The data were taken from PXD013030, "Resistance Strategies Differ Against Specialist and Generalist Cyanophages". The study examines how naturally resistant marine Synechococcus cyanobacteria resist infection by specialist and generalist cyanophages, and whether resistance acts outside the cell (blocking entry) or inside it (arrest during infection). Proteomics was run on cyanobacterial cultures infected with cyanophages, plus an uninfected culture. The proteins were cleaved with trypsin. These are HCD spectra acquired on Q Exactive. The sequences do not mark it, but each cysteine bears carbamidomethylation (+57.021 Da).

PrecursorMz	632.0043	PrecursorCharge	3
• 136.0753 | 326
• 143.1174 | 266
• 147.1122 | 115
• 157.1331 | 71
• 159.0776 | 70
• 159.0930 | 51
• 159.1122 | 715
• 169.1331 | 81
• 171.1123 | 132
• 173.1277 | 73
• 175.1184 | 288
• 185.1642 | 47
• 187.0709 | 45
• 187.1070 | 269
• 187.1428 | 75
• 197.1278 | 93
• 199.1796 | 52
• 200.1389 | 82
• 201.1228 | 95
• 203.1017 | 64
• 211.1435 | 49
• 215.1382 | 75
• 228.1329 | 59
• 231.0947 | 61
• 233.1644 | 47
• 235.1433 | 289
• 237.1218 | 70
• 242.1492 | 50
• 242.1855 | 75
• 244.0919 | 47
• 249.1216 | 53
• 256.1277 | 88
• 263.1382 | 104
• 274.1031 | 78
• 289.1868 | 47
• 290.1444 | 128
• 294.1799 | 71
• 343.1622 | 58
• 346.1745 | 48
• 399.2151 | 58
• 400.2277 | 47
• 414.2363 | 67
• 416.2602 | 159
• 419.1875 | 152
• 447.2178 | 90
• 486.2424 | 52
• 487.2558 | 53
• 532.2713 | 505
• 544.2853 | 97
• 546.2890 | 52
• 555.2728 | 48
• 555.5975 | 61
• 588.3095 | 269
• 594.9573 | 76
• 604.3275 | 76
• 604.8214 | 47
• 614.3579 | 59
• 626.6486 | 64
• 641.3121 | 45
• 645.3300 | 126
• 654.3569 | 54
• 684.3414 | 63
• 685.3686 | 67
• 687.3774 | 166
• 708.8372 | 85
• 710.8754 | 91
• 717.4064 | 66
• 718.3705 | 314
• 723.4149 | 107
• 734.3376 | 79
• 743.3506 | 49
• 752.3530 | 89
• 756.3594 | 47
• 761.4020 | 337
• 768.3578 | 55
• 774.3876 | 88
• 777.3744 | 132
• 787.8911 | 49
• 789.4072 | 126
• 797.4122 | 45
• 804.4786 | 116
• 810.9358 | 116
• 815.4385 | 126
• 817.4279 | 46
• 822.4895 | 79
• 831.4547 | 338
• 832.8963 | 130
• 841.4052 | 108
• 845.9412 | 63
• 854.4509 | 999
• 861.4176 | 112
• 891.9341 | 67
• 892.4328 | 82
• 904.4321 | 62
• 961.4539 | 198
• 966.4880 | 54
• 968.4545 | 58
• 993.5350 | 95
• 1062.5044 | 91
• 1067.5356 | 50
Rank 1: unknown
Neutral mass: 1892.991 Da